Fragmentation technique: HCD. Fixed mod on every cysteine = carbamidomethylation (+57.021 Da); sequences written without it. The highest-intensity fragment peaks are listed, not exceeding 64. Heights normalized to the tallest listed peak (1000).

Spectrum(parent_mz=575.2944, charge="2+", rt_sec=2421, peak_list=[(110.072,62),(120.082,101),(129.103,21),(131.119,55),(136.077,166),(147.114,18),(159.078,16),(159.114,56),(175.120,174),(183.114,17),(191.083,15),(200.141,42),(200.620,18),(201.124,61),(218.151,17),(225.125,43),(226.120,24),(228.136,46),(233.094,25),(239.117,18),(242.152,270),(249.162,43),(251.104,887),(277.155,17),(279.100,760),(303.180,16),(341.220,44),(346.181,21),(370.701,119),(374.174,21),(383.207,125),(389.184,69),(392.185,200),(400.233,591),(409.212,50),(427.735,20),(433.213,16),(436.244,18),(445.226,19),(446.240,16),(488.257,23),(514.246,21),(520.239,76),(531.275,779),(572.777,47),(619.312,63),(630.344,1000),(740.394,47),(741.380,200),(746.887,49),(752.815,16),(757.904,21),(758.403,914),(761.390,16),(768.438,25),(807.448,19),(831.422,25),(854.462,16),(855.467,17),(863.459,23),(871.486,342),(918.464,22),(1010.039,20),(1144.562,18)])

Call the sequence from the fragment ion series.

Neutral precursor mass: 1148.574 Da, from m/z 575.2944 at charge 2+.

Reading the y ions from the C-terminus, with water plus a proton (19.018) as the start:
y1 175.120: +156.102 = R
y2 303.180: +128.060 = Q
y3 400.233: +97.053 = P
y4 531.275: +131.042 = M
y5 630.344: +99.069 = V
y6 758.403: +128.059 = Q
y7 871.486: +113.083 = L/I
Subtracting the last y ion from MH+: 278.10 = a gap, perhaps D + Y, or F + M, or M + M(+15.99)

In the b series, reading runs from the N-terminus and begins at a proton (1.007):
b2 279.100: +278.093 = a gap, perhaps D + Y, or F + M, or M + M(+15.99)
b3 392.185: +113.085 = L/I
b4 520.239: +128.054 = Q
b5 619.312: +99.073 = V

Reading, N- to C-terminus: (278.093 Da)LQVMPQR (unresolved stretches are given as masses). Any L could be I.

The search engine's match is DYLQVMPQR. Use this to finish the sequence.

Gap 278.093 -> DY (278.090)
Total: 1148.565 Da calculated, 1148.574 Da from the precursor.

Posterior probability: 99%
Peak labels:
136.08,immonium Y
175.12,y1
200.14,QV-CO internal
226.12,PQ internal
228.14,QV internal
242.15,LQ internal
249.16,YL-CO internal
251.10,a2
277.16,YL internal
279.10,b2
303.18,y2
341.22,LQV internal
374.17,b3-H2O
383.21,y3-NH3
392.19,b3
400.23,y3
427.74,y7-NH3++
436.24,y7++
514.25,y4-NH3
520.24,b4
531.28,y4
619.31,b5
630.34,y5
741.38,y6-NH3
758.40,y6
854.46,y7-NH3
855.47,y7-NH3 iso1
871.49,y7